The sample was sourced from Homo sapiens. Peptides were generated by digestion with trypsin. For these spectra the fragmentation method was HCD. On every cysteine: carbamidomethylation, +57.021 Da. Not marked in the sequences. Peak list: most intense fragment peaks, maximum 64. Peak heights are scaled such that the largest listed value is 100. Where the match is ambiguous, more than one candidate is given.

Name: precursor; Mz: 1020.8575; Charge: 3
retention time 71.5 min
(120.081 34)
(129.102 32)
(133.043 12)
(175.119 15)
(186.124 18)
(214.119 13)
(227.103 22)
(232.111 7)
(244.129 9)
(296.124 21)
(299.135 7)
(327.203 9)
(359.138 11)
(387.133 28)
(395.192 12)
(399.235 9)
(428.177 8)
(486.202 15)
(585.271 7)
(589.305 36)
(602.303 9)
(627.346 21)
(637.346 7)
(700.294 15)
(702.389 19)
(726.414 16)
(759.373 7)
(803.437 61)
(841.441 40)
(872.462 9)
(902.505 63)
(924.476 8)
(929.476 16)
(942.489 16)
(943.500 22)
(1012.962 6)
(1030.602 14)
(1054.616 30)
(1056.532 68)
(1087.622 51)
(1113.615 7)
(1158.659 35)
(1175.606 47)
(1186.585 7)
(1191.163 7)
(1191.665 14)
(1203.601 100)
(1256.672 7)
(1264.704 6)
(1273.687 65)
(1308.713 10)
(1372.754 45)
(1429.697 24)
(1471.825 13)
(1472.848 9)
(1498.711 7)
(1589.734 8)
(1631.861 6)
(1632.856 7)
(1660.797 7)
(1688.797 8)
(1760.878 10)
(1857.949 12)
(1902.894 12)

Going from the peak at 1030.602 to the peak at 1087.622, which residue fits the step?
The residue matching the gap of 57.020 is glycine (G), residue mass 57.021.

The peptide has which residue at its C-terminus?
The residue is arginine (R).

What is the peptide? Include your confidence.
[Acetyl]-SLRIDVDTNFPECVVDAGKVTLGTQQR
Probability correct: 0.99

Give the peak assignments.
120.081 F immonium, 133.043 C(cam) immonium, 175.119 y1, 186.124 internal GK, 227.103 internal PE, 387.133 internal PEC, 399.235 b3, 486.202 internal PECV, 585.271 internal PECVV, 589.305 y5, 602.303 b10²⁺, 627.346 b5, 637.346 y12²⁺, 700.294 internal PECVVD, 702.389 y6, 726.414 b6, 803.437 y7, 841.441 b7, 902.505 y8, 924.476 b8-H2O, 929.476 y17²⁺, 942.489 b8, 1030.602 y9, 1056.532 b9, 1087.622 y10, 1158.659 y11, 1175.606 a10, 1203.601 b10, 1273.687 y12, 1372.754 y13, 1429.697 b12, 1471.825 y14, 1589.734 b13, 1631.861 y15, 1632.856 y15 M+1, 1660.797 a14, 1688.797 b14, 1857.949 y17, 1902.894 b16

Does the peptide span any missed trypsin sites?
Yes: after R3 and K19 (2 in all).